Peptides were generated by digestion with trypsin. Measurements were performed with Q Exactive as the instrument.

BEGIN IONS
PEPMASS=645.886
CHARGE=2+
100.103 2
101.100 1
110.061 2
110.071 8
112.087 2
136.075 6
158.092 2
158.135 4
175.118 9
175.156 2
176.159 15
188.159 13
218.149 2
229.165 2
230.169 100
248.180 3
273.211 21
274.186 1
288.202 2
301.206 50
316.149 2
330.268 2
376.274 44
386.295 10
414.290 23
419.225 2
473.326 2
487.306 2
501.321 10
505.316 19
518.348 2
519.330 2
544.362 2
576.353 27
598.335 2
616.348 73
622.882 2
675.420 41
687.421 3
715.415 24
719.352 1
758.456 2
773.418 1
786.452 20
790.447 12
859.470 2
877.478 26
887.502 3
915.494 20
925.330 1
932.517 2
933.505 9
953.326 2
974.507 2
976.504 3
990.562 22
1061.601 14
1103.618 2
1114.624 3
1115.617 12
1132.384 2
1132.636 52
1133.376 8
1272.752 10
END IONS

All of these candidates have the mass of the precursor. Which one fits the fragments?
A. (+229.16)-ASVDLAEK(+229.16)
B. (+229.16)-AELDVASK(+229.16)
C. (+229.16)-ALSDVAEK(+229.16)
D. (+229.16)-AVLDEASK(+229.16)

Option C, (+229.16)-ALSDVAEK(+229.16).

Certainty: 99%
Interpreted peaks: 376.274: y1 +K(+229.16); 505.316: y2 +E; 576.353: y3 +A; 675.420: y4 +V; 790.447: y5 +D; 877.478: y6 +S; 990.562: y7 +L; 301.206: b1 +(+229.16)-A; 414.290: b2 +L; 501.321: b3 +S; 616.348: b4 +D; 715.415: b5 +V; 786.452: b6 +A; 915.494: b7 +E; 487.306: y2-H2O; 773.418: y5-NH3; 859.470: y6-H2O; 598.335: b4-H2O; 273.211: a1; 386.295: a2; 473.326: a3; 687.421: a5; 758.456: a6; 887.502: a7; 316.149: internal LSD; 230.169: intact tag